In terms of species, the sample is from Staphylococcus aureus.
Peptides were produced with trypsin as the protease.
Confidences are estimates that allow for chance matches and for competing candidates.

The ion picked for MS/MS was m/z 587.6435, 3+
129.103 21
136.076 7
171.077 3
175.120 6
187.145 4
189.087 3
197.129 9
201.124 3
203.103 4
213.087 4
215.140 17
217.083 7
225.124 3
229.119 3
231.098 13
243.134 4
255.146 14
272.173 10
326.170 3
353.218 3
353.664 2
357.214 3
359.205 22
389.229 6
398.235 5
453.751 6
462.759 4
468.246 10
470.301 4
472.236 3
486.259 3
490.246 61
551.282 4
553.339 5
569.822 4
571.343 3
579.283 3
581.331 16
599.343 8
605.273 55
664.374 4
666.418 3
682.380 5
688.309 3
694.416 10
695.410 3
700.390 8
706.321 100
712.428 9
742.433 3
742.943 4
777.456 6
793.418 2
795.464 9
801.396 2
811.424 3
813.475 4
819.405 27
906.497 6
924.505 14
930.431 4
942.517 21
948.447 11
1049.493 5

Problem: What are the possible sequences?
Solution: ELKDLLTEITDMSPR [99%]

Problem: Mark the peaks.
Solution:
175.120  y1
272.173  y2
359.205  y3
490.246  y4
605.273  y5
706.321  y6
353.664  y6++
819.405  y7
948.447  y8
1049.493  y9
243.134  b2
486.259  b4
599.343  b5
712.428  b6
813.475  b7
942.517  b8
255.146  y2-NH3
472.236  y4-H2O
688.309  y6-H2O
801.396  y7-H2O
930.431  y8-H2O
225.124  b2-H2O
353.218  b3-H2O
468.246  b4-H2O
581.331  b5-H2O
694.416  b6-H2O
795.464  b7-H2O
398.235  b7-H2O++
924.505  b8-H2O
462.759  b8-H2O++
569.822  b10-H2O++
215.140  a2
571.343  a5
189.087  int TD-CO
201.124  int DL-CO
203.103  int TE-CO
213.087  int TE-H2O
217.083  int TD
229.119  int DL
231.098  int TE
357.214  int LKD
470.301  int LKDL